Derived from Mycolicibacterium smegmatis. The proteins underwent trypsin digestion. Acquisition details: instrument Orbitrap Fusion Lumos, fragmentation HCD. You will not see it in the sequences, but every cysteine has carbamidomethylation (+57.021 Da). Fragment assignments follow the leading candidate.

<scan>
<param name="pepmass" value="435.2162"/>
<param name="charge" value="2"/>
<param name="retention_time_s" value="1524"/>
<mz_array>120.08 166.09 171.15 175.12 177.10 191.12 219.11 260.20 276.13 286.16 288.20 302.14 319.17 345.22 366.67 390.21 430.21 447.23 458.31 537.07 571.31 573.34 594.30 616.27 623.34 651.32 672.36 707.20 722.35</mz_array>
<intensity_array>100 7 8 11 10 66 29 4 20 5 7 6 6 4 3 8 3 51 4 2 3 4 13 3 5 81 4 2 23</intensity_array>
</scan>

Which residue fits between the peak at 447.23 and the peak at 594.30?
The observed gap, 147.07, agrees with the residue mass of phenylalanine (F), 147.07.

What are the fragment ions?
175.12 -> y1 +R, 319.17 -> y3 +SG, 390.21 -> y4 +A, 447.23 -> y5 +G, 594.30 -> y6 +F, 651.32 -> y7 +G, 722.35 -> y8 +A, 219.11 -> b2 +FA, 276.13 -> b3 +G, 302.14 -> y3-NH3, 430.21 -> y5-NH3, 191.12 -> a2, 120.08 -> imm(F)

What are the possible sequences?
FAGFGASGR 99%

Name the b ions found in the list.
b2 and b3.

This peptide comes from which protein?
Glycine/D-amino acid oxidase (MSMEG_6471, A0R696), residues 85 to 93; it is shared, with other genes numbering 1.